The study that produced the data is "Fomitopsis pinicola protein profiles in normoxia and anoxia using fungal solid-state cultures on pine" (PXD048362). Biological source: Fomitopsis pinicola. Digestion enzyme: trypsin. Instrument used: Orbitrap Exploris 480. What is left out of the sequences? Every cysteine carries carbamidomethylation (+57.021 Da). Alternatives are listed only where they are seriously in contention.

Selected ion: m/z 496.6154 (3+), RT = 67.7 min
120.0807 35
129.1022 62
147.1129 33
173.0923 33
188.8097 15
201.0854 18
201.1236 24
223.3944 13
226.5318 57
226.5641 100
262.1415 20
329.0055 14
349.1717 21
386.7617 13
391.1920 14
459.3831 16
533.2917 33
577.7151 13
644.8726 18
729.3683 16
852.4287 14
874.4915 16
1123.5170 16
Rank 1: AETALKDILALSDK, confident
Modifications: none
Matched intensity: 41%
Precursor neutral mass: 1486.824 Da
Order taken from the database: A1-E2, T3-K6, A10-L11
Marked peaks: 147.1129 [y1], 262.1415 [y2], 349.1717 [y3], 533.2917 [y5], 874.4915 [y8], 201.0854 [b2], 729.3683 [b7], 129.1022 [y1-H2O], 173.0923 [a2]